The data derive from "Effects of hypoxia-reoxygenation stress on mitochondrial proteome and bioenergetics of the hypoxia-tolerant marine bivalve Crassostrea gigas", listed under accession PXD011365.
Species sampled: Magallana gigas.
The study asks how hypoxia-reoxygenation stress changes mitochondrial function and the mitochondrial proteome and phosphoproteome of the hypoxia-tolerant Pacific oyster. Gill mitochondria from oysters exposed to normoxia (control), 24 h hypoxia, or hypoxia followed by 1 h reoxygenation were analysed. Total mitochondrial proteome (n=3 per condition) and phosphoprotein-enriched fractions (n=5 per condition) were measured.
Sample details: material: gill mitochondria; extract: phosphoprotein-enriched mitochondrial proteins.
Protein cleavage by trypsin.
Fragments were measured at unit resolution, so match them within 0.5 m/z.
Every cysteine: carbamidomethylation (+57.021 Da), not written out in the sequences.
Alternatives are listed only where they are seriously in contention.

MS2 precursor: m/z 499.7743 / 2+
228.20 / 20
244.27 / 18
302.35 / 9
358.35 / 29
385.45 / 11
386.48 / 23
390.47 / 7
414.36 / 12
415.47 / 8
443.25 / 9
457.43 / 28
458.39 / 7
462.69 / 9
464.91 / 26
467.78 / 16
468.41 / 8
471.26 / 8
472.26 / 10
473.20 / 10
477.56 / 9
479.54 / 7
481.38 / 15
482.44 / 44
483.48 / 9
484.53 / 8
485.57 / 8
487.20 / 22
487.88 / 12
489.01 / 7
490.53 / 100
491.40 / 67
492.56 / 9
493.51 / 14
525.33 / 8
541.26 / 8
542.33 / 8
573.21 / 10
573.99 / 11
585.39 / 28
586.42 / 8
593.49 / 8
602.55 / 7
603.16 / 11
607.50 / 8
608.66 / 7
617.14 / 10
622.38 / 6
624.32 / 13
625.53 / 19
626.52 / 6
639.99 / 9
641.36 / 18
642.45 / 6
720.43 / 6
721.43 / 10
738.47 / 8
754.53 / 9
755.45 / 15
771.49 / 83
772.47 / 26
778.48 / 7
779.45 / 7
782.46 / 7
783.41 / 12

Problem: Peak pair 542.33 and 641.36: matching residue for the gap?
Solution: The residue matching the gap of 99.03 is valine (V), residue mass 99.07.

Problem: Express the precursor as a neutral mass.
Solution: (m/z − 1.00728) × 2 = 997.534 Da.

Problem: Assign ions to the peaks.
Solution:
ion	m/z
y2 +PK	244.27
y3 +N	358.35
y4 +V	457.43
y5 +Q	585.39
y6 +W	771.49
b2 +LN	228.20
b3 +W	414.36
b4 +Q	542.33
b5 +V	641.36
b6 +N	755.45
b4-NH3	525.33
b6-NH3	738.47
precursor-H2O++	490.53
y4 iso1	458.39
y5 iso1	586.42
b5 iso1	642.45
y6 iso1	772.47

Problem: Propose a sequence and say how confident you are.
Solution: LNWQVNPK
Confidence in the match: confident